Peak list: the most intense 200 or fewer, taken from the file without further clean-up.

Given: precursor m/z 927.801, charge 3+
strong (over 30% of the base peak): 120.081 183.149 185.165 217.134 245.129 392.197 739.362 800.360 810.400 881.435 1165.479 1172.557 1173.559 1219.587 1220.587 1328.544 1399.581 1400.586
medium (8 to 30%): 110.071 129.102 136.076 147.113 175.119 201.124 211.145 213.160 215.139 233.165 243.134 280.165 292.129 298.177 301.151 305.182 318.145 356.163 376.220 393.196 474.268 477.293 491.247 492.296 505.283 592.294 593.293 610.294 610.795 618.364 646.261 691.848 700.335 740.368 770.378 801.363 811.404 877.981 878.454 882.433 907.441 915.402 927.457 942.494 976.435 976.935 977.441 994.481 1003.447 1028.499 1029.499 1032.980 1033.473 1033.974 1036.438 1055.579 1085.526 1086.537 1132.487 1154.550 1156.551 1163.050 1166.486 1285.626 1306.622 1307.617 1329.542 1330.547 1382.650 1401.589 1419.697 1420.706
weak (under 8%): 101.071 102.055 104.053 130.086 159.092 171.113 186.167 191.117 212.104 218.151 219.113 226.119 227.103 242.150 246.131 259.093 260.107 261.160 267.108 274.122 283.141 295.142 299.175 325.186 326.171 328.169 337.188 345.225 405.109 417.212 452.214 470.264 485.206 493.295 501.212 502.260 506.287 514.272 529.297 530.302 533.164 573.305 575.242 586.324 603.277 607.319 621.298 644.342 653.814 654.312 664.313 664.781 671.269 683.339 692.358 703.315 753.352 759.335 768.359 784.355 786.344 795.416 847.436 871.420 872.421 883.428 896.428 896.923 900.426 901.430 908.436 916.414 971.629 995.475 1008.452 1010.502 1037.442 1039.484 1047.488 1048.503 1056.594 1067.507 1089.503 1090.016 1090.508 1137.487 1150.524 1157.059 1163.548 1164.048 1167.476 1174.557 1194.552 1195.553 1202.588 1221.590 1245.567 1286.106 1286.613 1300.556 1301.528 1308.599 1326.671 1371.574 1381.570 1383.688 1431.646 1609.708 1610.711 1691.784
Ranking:
- IVPFFILC[Carbamidomethyl]DEQLSPQSHYDFGLR, probable, 90%
Formula: C129H189N31O36S
Matched intensity: 29%
Bonds covered: 16 of 22
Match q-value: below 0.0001
Protein match: Dynein heavy chain, cytoplasmic (DPMN_093307, A0A9D4R1R3)
Residues: 2067-2089
Measured neutral mass: 2780.381 Da
Ions assigned:
ion	m/z
y1	175.12
y3	345.23
y4	492.30
y5	607.32
y6	770.38
y7	907.44
y8	994.48
y10	1219.59
y10++	610.29
y11	1306.62
y11++	653.81
y12	1419.70
y15++	896.43
y16++	976.44
y17++	1032.98
y18++	1089.50
y19++	1163.05
b2	213.16
y6-NH3	753.35
y19-NH3++	1154.55
a2	185.17
internal LSP-H2O	280.17
internal LSP	298.18
internal PFF	392.20
internal C[Carbamidomethyl]DE	405.11
internal PFFI	505.28
internal C[Carbamidomethyl]DEQ	533.16
internal PFFIL	618.36
imm(Q)	101.07
imm(E)	102.06
imm(H)	110.07
imm(F)	120.08
imm(Y)	136.08
a2 isotope	186.17
internal PFF isotope	393.20
y4 isotope	493.30
internal PFFI isotope	506.29
y10++ isotope	610.80
y11++ isotope	654.31
y15++ isotope	896.92
y16++ isotope	976.94
y16++ 2nd isotope	977.44
y17++ isotope	1033.47
y17++ 2nd isotope	1033.97
y19++ isotope	1163.55
y19++ 2nd isotope	1164.05
y10 isotope	1220.59
y10 2nd isotope	1221.59
y11 isotope	1307.62
y12 isotope	1420.71

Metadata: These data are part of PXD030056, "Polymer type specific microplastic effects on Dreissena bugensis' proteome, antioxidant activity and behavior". Taxonomy: Dreissena rostriformis bugensis. Conditions of this sample: material: digestive gland. enzyme=trypsin. Measurements were performed with Q Exactive HF-X as the instrument.